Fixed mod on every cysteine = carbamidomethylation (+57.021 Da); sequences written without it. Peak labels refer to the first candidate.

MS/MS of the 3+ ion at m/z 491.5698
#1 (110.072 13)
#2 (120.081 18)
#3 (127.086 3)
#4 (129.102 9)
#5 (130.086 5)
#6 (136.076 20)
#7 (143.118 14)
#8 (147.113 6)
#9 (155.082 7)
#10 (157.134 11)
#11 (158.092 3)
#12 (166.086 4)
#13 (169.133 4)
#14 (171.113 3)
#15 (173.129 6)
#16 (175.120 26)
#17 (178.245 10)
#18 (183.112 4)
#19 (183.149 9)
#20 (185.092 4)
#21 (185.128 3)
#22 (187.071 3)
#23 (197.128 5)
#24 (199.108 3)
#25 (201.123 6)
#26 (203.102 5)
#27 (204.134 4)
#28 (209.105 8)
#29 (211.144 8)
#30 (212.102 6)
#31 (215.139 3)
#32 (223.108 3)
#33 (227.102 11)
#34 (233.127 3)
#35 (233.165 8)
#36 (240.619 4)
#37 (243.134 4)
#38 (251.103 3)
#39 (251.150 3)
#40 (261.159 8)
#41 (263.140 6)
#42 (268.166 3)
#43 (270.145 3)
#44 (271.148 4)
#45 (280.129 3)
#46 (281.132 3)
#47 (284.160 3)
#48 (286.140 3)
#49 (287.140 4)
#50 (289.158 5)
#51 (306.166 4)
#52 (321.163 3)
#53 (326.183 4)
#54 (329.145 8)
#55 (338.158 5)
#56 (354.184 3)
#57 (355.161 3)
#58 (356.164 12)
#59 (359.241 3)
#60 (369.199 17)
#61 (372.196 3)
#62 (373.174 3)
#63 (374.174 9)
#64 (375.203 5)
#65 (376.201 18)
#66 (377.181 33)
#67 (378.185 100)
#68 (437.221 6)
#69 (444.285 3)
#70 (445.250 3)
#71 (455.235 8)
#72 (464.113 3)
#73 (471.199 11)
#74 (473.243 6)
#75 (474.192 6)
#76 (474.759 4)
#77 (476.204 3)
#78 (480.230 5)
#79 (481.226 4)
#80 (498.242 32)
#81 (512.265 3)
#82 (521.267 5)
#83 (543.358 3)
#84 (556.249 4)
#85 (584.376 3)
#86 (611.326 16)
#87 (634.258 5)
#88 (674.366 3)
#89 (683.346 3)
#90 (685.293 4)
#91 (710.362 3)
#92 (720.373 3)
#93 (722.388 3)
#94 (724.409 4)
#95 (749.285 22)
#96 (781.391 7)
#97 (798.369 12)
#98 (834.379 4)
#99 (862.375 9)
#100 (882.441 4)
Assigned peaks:
  175.120 y1 +R
  369.199 y3 +GH
  498.242 y4 +E
  611.326 y5 +L
  306.166 y5 2+
  724.409 y6 +L
  209.105 b2 +HA
  471.199 b4 +FD
  634.258 b5 +Y
  749.285 b6 +D
  862.375 b7 +L
  158.092 y1-NH3
  480.230 y4-H2O
  240.619 y4-H2O 2+
  338.158 b3-H2O
  227.102 b4-H2O 2+
  834.379 a7
  110.072 Imm-H
  120.081 Imm-F
  136.076 Imm-Y
Suggested sequence: HAFDYDLLEGHR (prob. 0.99)
Mods: none
Explained intensity: 31%
Bonds covered: 8 of 11
Cleavage: one end was not made by the enzyme
Order not fixed by the main ion series: H1-A2, F3-D4, G10-H11

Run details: organism=Moorella thermoacetica ATCC 39073. Sample details: strain: ATCC 39073. The protease used was trypsin. The mass spectrometer used was Orbitrap Fusion Lumos, with HCD as the fragmentation method.